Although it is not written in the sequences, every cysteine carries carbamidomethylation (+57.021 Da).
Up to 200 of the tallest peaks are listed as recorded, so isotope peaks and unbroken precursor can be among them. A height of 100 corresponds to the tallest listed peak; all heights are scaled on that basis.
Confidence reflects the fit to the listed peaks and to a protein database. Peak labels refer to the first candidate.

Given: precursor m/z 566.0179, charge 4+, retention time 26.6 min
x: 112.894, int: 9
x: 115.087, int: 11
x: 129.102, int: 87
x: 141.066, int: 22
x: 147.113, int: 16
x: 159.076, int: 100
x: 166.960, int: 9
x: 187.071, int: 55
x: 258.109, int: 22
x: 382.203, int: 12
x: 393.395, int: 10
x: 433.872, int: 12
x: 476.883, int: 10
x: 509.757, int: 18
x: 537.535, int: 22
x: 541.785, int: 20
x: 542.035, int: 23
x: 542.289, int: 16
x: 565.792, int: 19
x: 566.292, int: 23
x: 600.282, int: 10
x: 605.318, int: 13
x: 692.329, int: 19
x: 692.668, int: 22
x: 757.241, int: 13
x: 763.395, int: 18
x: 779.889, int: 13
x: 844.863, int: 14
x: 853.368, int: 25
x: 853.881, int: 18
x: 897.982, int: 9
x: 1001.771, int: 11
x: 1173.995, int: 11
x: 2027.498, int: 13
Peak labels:
  147.113 y1 +K
  605.318 y5
  763.395 y7 +SA
  382.203 y7 2+
  853.368 y15 2+
  692.329 y19 3+
  187.071 b2 +DA
  258.109 b3 +A
  129.102 y1-H2O
  844.863 y15-NH3 2+
  159.076 a2
  692.668 y19 3+ isotope
Top candidate: DAAAVKPTENNEEESASKQDK - 90%
Modified residues: none; Chemical formula: C91H149N27O40; Mass error: -1.3 ppm; Bond coverage: 6 of 20; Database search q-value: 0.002; From protein: Eukaryotic translation initiation factor 5B (Eif5b, Q05D44); Precursor neutral mass: 2260.042 Da; Residues whose order the peaks leave open: D1-A2, A4-K6, P7-E14, S15-A16, S17-D20

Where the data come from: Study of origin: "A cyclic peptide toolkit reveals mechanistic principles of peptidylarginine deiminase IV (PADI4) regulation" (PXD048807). Sample organism: Mus musculus. Sample details: strain: E14 mouse embryonic stem cells; material: cell lysate; genotype: stable expression of human PADI4; extract: cyclic peptide pull-down. Digestion was done with trypsin. The fragmentation method was HCD, and the measurements were made on Q Exactive.